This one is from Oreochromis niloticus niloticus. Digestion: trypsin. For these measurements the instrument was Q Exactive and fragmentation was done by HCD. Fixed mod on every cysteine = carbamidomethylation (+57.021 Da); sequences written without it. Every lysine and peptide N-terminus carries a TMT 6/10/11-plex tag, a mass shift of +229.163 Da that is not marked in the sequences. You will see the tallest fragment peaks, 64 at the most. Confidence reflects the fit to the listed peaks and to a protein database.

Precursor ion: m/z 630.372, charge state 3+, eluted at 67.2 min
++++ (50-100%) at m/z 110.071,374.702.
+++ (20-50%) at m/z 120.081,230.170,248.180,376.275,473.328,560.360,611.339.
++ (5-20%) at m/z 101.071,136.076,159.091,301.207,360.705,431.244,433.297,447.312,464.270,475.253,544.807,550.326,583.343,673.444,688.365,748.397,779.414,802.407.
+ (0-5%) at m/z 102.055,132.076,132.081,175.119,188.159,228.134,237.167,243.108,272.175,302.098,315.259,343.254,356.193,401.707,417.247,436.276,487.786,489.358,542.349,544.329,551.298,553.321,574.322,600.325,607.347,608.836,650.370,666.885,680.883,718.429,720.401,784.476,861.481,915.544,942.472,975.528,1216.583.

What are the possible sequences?
AYFHLLNQISPK (99%)

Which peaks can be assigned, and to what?
imm Q = 101.071 | imm H = 110.071 | imm F = 120.081 | imm Y = 136.076 | LN internal = 228.134 | whole tag = 230.170 | y2²⁺ = 237.167 | NQ internal = 243.108 | b1 = 301.207 | LNQ internal = 356.193 | b4²⁺ = 374.702 | y1 = 376.275 | b5²⁺ = 431.244 | a2 = 436.276 | b2 = 464.270 | y2 = 473.328 | b6²⁺ = 487.786 | y3-H2O = 542.349 | b7²⁺ = 544.807 | y3 = 560.360 | a3 = 583.343 | b8-NH3²⁺ = 600.325 | b8²⁺ = 608.836 | b3 = 611.339 | y4 = 673.444 | a4 = 720.401 | b4 = 748.397 | y5-NH3 = 784.476 | b5 = 861.481 | y6 = 915.544